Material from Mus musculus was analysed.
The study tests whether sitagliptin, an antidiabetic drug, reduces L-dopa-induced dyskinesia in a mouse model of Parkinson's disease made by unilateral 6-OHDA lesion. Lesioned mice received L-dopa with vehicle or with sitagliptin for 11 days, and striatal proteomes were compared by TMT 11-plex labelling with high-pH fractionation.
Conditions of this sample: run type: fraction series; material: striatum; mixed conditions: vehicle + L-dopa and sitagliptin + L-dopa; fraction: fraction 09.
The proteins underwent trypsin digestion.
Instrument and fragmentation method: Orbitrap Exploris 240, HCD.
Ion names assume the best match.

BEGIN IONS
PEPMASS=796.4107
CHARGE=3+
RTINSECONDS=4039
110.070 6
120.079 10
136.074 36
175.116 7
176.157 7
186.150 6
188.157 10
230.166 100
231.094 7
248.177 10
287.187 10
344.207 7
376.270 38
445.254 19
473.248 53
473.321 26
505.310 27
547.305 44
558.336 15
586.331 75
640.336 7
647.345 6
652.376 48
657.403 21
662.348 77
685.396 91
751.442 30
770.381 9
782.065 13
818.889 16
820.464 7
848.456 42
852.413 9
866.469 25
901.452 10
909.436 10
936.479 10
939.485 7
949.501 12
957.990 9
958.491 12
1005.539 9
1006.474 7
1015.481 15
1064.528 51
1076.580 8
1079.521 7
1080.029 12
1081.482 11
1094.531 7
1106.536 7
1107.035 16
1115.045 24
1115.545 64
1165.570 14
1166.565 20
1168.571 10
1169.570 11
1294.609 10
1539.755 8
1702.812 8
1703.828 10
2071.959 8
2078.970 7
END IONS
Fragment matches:
y(1) 376.270
y(2) 505.310
y(3) 652.376
y(4) 751.442
y(5) 866.469
y(7)(2+) 547.305
y(9)(2+) 662.348
y(11) 1539.755
y(11)(2+) 770.381
y(12) 1702.812
y(13)(2+) 901.452
y(14)(2+) 957.990
b(1) 287.187
b(2) 344.207
b(3) 473.248
b(4) 586.331
b(5) 685.396
b(6) 848.456
b(7) 949.501
b(8) 1064.528
b(9) 1165.570
b(10) 1294.609
b(13)(2+) 818.889
b(16)(2+) 1006.474
y(6)-NH3 1005.539
y(7)-NH3 1076.580
a(3) 445.254
a(4) 558.336
a(5) 657.403
a(6) 820.464
int. TE 231.094
Imm-F 120.079
Imm-Y 136.074
tag ion 230.166
y(14)(2+) M+1 958.491
b(9) M+1 1166.565
y(12) M+1 1703.828
Peptide call: [+229.1629]-GGELVYTDTEARDVFEK[+229.1629], 99%
Calculated monoisotopic mass: 2386.2422 Da | Precursor mass error: -13.4 ppm | Bond coverage: 15 of 16 | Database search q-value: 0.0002 | Source protein: Plectin (Plec, Q9QXS1) | Residues: 3035-3051 | Organism: Mus musculus | Order taken from the database: A11-R12